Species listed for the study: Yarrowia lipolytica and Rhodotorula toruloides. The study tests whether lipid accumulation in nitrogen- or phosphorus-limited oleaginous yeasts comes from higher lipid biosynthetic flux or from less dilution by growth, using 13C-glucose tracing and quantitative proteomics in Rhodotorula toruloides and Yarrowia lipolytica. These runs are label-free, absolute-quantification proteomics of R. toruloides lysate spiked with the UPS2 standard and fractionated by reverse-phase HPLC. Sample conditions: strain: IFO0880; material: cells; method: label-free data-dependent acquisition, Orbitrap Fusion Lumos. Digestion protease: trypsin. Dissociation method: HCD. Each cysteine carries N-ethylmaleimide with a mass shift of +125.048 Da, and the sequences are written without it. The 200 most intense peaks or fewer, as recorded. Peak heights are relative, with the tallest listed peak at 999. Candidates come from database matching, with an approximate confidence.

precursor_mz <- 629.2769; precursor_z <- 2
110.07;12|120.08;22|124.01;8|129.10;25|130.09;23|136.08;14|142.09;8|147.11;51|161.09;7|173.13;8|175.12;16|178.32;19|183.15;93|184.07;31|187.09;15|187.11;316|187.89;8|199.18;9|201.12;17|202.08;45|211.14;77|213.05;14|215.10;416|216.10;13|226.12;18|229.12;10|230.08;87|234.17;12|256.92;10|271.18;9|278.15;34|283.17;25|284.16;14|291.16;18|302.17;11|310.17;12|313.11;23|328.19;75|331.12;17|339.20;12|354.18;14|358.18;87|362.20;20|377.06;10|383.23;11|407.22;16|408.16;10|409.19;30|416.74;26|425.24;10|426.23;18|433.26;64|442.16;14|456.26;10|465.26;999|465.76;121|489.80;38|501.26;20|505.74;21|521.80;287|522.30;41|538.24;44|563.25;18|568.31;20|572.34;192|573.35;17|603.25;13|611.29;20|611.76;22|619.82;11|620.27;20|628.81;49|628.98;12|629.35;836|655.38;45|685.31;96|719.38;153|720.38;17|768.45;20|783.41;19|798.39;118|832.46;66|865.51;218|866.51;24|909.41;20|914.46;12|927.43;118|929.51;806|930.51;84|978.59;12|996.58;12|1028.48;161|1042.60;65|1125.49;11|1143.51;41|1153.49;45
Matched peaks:
120.08 → immonium F
129.10 → y1-H2O
130.09 → y1-NH3
147.11 → y1
202.08 → a2
213.05 → b2-NH3
230.08 → b2
278.15 → y2
313.11 → b3-H2O
331.12 → b3
409.19 → y3
442.16 → b4-H2O
505.74 → y8-H2O^2
538.24 → y4
563.25 → y9-H2O^2
620.27 → precursor-H2O^2
685.31 → y5
798.39 → y6
909.41 → y7-H2O
927.43 → y7
1028.48 → y8
1125.49 → y9-H2O
1143.51 → y9
Sequences that fit:
1. NDTELFEMMK: 0.99
Elemental formula: C53H84N12O19S2
Calculated monoisotopic mass: 1256.5417 Da
Mass error: -2.0 ppm
Explained intensity: 15%
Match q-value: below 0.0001
Neutral mass: 1256.539 Da
Residues the ladder does not order: none